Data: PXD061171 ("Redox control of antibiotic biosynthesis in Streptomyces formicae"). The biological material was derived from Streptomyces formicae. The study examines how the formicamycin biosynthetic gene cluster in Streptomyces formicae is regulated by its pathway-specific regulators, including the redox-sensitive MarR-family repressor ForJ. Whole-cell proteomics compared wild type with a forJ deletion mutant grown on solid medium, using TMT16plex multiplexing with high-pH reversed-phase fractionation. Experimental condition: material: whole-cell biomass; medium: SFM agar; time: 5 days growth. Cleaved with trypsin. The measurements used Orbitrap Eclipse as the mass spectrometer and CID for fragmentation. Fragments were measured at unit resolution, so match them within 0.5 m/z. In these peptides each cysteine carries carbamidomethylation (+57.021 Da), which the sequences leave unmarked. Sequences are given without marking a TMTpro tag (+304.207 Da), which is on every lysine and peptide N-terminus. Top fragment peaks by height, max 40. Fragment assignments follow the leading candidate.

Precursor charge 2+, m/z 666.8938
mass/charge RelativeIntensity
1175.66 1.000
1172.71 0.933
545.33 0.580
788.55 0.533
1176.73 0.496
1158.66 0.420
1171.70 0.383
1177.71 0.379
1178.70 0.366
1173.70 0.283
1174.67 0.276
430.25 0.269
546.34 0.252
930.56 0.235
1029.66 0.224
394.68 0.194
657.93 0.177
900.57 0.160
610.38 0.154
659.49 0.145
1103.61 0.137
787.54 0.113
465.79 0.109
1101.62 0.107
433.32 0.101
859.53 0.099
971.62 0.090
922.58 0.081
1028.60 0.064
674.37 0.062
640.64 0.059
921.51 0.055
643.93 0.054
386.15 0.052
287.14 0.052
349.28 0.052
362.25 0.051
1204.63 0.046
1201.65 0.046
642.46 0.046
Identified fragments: 545.33: y5 | 788.55: b5 | 1158.66: b9 | 546.34: b3 | 930.56: b7 | 1029.66: b8 | 657.93: p-H2O++ | 900.57: y8 | 659.49: b4 | 787.54: y7 | 433.32: b2 | 859.53: b6 | 971.62: y9 | 674.37: y6 | 386.15: y3-NH3 | 287.14: y2-NH3 | 362.25: b1 | 642.46: b4-NH3
What it could be:
1) GALLEAAVER 99%
Mods: only the fixed ones
Molecular formula: C52[13C]7H102N14[15N]2O18
Calculated mass: 1331.7734 Da
Precursor mass error: -0.2 ppm
Share of listed intensity explained: 38%
Bonds covered: 9 of 9
Protein: glutamate-1-semialdehyde 2,1-aminomutase (KY5_4566, A0A291QDM9)
Position in protein: 318-327
Observed mass: 1331.773 Da
Order not fixed by the main ion series: none